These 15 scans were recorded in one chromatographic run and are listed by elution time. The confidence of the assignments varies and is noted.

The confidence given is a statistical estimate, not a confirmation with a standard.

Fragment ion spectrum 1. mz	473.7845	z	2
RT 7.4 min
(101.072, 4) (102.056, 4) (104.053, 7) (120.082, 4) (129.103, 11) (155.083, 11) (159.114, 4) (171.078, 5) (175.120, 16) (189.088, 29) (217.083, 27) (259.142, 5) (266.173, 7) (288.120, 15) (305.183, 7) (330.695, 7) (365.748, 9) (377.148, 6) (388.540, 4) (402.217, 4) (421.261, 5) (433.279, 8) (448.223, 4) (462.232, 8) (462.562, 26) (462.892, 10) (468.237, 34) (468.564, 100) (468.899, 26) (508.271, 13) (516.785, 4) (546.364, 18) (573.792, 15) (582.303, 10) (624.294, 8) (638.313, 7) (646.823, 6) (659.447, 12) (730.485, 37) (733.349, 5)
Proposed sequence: SEAILKGTK
Estimated confidence: confident
Chemical formula: C41H75N11O14
Order not fixed by the main ion series: S1-E2, G7-K9
Peak labels: 102.056 [imm E], 129.103 [y1-H2O], 189.088 [a2], 217.083 [b2], 288.120 [b3], 305.183 [y3], 365.748 [y7 2+], 421.261 [y8-H2O 2+], 433.279 [y4], 546.364 [y5], 659.447 [y6], 730.485 [y7]

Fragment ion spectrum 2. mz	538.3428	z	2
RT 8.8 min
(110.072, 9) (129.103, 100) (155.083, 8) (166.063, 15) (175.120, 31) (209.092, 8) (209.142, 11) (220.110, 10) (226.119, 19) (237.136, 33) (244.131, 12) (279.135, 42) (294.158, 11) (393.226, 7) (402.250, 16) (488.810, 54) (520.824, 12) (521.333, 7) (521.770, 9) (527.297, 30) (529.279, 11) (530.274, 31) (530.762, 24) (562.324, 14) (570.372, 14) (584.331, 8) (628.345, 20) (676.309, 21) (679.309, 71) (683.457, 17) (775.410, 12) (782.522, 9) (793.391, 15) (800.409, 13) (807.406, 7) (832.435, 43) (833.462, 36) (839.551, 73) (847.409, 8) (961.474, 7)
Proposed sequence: VHGVLGKPLR
Estimated confidence: confident
Chemical formula: C49H86N16O11
Order not fixed by the main ion series: G6-L9
Peak labels: 110.072 [imm H], 175.120 [y1], 209.142 [a2], 237.136 [b2], 294.158 [b3], 393.226 [b4], 488.810 [y9 2+], 570.372 [y5], 683.457 [y6], 782.522 [y7], 839.551 [y8]

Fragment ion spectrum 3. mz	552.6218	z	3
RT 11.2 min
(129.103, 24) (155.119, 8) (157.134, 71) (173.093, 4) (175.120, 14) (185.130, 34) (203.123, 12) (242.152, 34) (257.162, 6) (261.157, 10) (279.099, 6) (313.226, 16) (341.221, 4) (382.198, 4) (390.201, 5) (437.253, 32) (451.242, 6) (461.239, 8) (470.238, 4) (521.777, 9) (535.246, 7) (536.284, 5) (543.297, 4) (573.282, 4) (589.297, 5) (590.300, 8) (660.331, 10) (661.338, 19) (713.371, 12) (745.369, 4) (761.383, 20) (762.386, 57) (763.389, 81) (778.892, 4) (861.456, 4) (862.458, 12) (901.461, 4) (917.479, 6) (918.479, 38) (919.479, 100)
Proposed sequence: VMTAEDKAQVIGEHK
Estimated confidence: tentative
Peak labels: 129.103 [y1-H2O], 203.123 [a2], 470.238 [y4], 713.371 [y13 2+], 778.892 [y14 2+]
Further peaks fit a co-eluting peptide: ALGVTAQAEGGK (2+, m/z 551.30): 185.130 [b2], 242.152 [b3], 261.157 [y3], 390.201 [y4], 461.239 [y5], 589.297 [y6], 660.331 [y7], 761.383 [y8]

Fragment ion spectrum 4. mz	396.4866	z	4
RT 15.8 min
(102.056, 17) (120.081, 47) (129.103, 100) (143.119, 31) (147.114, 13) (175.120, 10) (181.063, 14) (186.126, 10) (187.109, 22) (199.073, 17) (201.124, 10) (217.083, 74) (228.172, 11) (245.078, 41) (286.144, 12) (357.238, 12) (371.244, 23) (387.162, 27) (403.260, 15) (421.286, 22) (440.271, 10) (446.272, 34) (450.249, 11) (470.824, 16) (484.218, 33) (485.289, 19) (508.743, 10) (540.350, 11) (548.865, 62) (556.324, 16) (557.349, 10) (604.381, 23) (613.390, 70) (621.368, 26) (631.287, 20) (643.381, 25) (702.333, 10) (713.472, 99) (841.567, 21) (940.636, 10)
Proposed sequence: IDEEGVVKPLRVTK
Estimated confidence: fairly confident
Chemical formula: C70H123N19O22
Order not fixed by the main ion series: I1-E3, G5-V6, P9-T13
Peak labels: 102.056 [imm E], 129.103 [y1-H2O], 147.114 [y1], 201.124 [a2], 286.144 [int EGV], 357.238 [y6 2+], 421.286 [y7 2+], 470.824 [y8 2+], 540.350 [y10-NH3 2+], 548.865 [y10 2+], 604.381 [y11-H2O 2+], 613.390 [y11 2+], 713.472 [y6], 841.567 [y7], 940.636 [y8]

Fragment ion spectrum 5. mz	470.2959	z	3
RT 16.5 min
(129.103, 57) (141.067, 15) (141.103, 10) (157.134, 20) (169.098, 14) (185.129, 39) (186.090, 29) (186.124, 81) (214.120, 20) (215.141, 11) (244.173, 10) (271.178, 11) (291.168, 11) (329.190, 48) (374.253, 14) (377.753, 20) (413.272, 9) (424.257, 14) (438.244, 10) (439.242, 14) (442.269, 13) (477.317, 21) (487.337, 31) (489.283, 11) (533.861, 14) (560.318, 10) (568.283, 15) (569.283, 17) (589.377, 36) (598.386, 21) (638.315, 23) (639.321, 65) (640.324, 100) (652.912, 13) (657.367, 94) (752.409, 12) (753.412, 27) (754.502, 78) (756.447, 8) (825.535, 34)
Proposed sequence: NVEIKAPGIIARK
Estimated confidence: confident
Chemical formula: C63H113N19O17
Order not fixed by the main ion series: N1-V2, P7-I9, A11-K13
Peak labels: 129.103 [y1-H2O], 186.124 [a2], 214.120 [b2], 244.173 [y4 2+], 374.253 [y3], 377.753 [y7 2+], 413.272 [y8 2+], 442.269 [int EIKA], 477.317 [y9 2+], 487.337 [y4], 533.861 [y10 2+], 589.377 [y11-H2O 2+], 598.386 [y11 2+], 754.502 [y7], 825.535 [y8]

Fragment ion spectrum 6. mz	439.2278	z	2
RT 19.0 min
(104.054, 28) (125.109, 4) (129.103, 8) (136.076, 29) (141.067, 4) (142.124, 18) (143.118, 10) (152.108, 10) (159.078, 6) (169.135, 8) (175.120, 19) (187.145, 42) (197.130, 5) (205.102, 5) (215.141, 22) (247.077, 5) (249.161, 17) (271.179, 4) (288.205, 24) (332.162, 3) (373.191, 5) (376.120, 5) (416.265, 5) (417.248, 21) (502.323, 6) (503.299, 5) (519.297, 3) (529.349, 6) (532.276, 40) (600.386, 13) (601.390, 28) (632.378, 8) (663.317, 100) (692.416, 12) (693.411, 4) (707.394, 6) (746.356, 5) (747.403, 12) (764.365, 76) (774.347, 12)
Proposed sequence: LTMDEIR
Estimated confidence: confident
Chemical formula: C36H64N10O13S
Order not fixed by the main ion series: none
Peak labels: 104.054 [imm M], 175.120 [y1], 187.145 [a2], 197.130 [b2-H2O], 215.141 [b2], 247.077 [int MD], 271.179 [y2-NH3], 288.205 [y2], 332.162 [y5 2+], 376.120 [int MDE], 417.248 [y3], 532.276 [y4], 663.317 [y5], 746.356 [y6-H2O], 764.365 [y6]

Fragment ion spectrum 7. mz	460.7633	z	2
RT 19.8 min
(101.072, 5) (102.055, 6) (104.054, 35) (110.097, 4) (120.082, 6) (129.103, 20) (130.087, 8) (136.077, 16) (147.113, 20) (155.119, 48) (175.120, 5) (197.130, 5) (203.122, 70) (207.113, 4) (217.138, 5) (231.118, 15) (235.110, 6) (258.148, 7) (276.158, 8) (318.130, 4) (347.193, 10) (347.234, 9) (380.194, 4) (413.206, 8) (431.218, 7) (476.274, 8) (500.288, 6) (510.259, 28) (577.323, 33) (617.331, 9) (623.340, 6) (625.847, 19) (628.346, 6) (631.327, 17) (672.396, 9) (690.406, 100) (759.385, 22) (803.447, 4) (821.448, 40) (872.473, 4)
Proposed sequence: VMLTESLK
Estimated confidence: confident
Chemical formula: C40H73N9O13S
Order not fixed by the main ion series: S6-L7
Peak labels: 102.055 [imm E], 104.054 [imm M], 129.103 [y1-H2O], 130.087 [y1-NH3], 147.113 [y1], 203.122 [a2], 231.118 [b2], 318.130 [int TES], 347.234 [y3], 431.218 [int LTES], 476.274 [y4], 577.323 [y5], 672.396 [y6-H2O], 690.406 [y6], 821.448 [y7]
Further peaks fit a co-eluting peptide: MTRLEQIYAEK (3+, m/z 461.25): 276.158 [y2], 347.193 [y3], 510.259 [y4], 623.340 [y5], 631.327 [b5], 759.385 [b6], 872.473 [b7]

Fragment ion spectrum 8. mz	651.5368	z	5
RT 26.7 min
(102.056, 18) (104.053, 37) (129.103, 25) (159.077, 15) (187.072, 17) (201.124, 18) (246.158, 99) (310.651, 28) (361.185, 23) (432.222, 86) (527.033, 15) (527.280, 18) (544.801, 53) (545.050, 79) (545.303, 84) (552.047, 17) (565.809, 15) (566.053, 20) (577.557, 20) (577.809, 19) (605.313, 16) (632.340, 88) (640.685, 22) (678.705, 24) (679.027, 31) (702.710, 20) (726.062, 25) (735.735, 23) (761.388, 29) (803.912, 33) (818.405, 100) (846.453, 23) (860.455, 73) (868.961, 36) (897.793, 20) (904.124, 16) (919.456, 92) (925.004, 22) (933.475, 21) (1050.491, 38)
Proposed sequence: HRNPDGSYLERPIALKADAVMTGESIADAR
Estimated confidence: fairly confident
Chemical formula: C138H225N43O46S
Order not fixed by the main ion series: H1-D5, G6-A14, K16-V20, A29-R30
Peak labels: 102.056 [imm E], 104.053 [imm M], 159.077 [int TG], 187.072 [int AD], 201.124 [int SI], 246.158 [y2], 310.651 [b5 2+], 361.185 [y3], 432.222 [y4], 545.303 [y5], 632.340 [y6], 761.388 [y7], 803.912 [b14 2+], 818.405 [y8], 860.455 [b15 2+], 919.456 [y9], 1050.491 [y10]

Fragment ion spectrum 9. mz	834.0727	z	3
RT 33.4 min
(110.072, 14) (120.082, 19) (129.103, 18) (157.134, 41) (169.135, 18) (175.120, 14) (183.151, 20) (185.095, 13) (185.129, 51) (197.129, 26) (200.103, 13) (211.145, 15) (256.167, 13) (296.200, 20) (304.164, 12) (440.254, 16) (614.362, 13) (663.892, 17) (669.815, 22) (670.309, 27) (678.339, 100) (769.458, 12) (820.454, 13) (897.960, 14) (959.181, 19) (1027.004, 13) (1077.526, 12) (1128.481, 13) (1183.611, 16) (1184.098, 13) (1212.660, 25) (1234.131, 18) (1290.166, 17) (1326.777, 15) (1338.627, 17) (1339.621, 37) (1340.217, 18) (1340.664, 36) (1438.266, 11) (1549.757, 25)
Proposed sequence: AAGFTEEQAETLAHAQAELIDER
Estimated confidence: fairly confident
Chemical formula: C106H166N30O40
Order not fixed by the main ion series: A1-G3, Q8-D21
Peak labels: 110.072 [imm H], 120.082 [imm F], 175.120 [y1], 200.103 [b3], 304.164 [y2], 897.960 [y16 2+], 1027.004 [y18 2+], 1077.526 [y19 2+]
Further peaks fit a co-eluting peptide: LAATTPVVITPTRPAGHVPLPLGDYDPGYWR (4+, m/z 833.45): 185.129 [b2], 256.167 [b3], 678.339 [y5], 1128.481 [y9], 1338.627 [y11]

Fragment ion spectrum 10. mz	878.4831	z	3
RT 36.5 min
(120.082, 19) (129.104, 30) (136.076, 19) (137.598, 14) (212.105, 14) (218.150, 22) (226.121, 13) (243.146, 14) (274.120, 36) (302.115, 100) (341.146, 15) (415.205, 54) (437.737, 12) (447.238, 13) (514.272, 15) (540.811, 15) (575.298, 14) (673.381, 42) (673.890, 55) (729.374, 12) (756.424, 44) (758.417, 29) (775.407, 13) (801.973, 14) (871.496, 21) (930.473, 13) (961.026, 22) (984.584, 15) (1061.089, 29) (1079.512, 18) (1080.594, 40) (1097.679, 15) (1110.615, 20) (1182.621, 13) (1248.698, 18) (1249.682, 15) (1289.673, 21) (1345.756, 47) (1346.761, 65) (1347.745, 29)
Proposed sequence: DWLVSIGFNKQPPAPNLPQDVVAK
Estimated confidence: fairly confident
Chemical formula: C122H189N31O34
Order not fixed by the main ion series: D1-W2, S5-Q11, P13-A14, P15-L17, P18-V22, A23-K24
Peak labels: 120.082 [imm F], 129.104 [y1-H2O], 212.105 [int PN], 218.150 [y2], 226.121 [int QP], 243.146 [int NK], 274.120 [a2], 302.115 [b2], 341.146 [int PQD], 415.205 [b3], 447.238 [int GFNK], 514.272 [b4], 540.811 [y10 2+], 673.381 [y13 2+], 756.424 [y7], 1080.594 [y10], 1248.698 [y12], 1345.756 [y13], 1346.761 [y13 13C]

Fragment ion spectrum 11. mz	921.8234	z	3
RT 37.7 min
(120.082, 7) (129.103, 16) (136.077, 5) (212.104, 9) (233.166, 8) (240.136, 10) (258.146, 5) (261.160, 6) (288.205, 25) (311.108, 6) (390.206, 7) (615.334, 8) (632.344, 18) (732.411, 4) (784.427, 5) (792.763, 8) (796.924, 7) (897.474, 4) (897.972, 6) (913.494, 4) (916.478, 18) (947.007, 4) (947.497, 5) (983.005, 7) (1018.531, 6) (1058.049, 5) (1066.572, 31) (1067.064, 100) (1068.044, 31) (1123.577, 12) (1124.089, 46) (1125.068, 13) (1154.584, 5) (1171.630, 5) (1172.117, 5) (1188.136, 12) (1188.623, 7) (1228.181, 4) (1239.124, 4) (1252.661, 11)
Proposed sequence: FLEKNPAAVSDELRAEAVSLGYDLR
Estimated confidence: fairly confident
Chemical formula: C122H195N33O40
Order not fixed by the main ion series: F1-L2, P6-A8, S10-D23, L24-R25
Peak labels: 120.082 [imm F], 136.077 [imm Y], 233.166 [a2], 240.136 [int PAA], 258.146 [int AVS], 261.160 [b2], 288.205 [y2], 390.206 [b3], 632.344 [b5], 897.474 [y16 2+], 897.972 [y16 2+ 13C], 947.007 [y17 2+], 1058.049 [y20-NH3 2+], 1066.572 [y20 2+], 1123.577 [y21 2+], 1154.584 [b11-H2O], 1172.117 [b22-H2O 2+]

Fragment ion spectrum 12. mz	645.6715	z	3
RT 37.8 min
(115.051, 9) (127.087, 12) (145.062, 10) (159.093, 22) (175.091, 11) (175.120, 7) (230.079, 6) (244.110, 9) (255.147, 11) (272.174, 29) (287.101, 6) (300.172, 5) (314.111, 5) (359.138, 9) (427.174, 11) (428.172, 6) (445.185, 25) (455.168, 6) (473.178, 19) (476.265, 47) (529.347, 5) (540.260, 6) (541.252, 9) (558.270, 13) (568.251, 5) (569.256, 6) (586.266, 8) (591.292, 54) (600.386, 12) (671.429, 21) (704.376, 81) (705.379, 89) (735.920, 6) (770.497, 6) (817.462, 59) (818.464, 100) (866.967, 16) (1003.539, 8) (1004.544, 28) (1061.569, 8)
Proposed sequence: AMFDERGWATVAALQLR
Estimated confidence: fairly confident
Chemical formula: C86H135N25O24S
Order not fixed by the main ion series: A1-M2, F3-D4, E5-T10, L14-L16
Peak labels: 159.093 [imm W], 175.091 [a2], 175.120 [y1], 529.347 [y4], 600.386 [y5], 671.429 [y6], 735.920 [y13 2+], 770.497 [y7], 866.967 [y15 2+]

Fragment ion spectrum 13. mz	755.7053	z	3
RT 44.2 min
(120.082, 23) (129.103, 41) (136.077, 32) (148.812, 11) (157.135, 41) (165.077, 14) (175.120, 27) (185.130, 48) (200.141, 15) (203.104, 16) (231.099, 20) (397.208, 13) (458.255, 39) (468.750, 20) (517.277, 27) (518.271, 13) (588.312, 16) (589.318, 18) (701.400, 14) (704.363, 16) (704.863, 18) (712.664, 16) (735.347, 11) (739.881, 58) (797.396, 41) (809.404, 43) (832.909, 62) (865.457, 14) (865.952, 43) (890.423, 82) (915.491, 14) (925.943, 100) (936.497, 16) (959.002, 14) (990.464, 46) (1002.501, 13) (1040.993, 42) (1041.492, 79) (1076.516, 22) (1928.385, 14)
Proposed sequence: LATEADADAWVADFLERTDR
Estimated confidence: confident
Chemical formula: C98H149N27O35
Order not fixed by the main ion series: W10-D13, F14-D19
Peak labels: 120.082 [imm F], 157.135 [a2], 175.120 [y1], 185.130 [b2], 203.104 [int TE-CO], 231.099 [int TE], 397.208 [b4-H2O], 468.750 [y7 2+], 704.363 [y11 2+], 704.863 [y11 2+ 13C], 739.881 [y12 2+], 797.396 [y13 2+], 832.909 [y14 2+], 890.423 [y15 2+], 925.943 [y16 2+], 936.497 [y7], 990.464 [y17 2+], 1040.993 [y18 2+], 1041.492 [y18 2+ 13C], 1076.516 [y19 2+]

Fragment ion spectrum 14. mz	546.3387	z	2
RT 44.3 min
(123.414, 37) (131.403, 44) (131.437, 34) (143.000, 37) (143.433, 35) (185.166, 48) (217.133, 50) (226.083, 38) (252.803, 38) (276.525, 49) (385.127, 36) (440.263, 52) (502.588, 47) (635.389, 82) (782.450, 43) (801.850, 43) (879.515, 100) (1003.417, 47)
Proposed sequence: IVPFISLFR
Estimated confidence: fairly confident
Chemical formula: C55H86N12O11
Order not fixed by the main ion series: I1-V2, I5-R9
Peak labels: 185.166 [a2], 440.263 [y7 2+], 635.389 [y5], 782.450 [y6], 879.515 [y7]

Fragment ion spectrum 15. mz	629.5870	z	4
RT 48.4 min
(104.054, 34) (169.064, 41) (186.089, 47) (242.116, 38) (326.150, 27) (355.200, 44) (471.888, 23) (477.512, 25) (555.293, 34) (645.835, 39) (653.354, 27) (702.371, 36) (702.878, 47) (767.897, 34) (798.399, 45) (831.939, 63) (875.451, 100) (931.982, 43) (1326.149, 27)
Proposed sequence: ANPGSLILSGAMLLEHIGWHEAAK
Estimated confidence: fairly confident
Chemical formula: C113H179N31O32S
Order not fixed by the main ion series: A1-N2, P3-I7, G10-A11, L14-I17, G18-W19, H20-K24
Peak labels: 104.054 [imm M], 169.064 [b2-NH3], 186.089 [b2], 242.116 [int PGS], 355.200 [int PGSL], 555.293 [y5], 645.835 [y11 2+], 653.354 [b7], 702.371 [y12 2+], 702.878 [y12 2+ 13C], 767.897 [y13 2+], 798.399 [y7], 831.939 [y15 2+], 875.451 [y16 2+], 931.982 [y17 2+]

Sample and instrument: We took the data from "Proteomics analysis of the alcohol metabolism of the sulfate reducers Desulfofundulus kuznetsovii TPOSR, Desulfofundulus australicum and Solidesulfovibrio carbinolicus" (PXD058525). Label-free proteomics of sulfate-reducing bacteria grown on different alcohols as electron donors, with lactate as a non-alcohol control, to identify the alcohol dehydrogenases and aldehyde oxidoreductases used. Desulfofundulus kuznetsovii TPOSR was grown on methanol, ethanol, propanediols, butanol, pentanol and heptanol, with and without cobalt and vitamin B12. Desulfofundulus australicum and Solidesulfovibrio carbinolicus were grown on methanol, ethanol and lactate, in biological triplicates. The sample: material: cells; genotype: wild type; treatment: electron donor: ethanol; dose: 20 mM; medium: sulfate basal medium with cobalt and vitamin B12; time: mid-exponential phase. The enzyme used for digestion was trypsin. The spectra come from Orbitrap Exploris 480, and fragmentation was by HCD.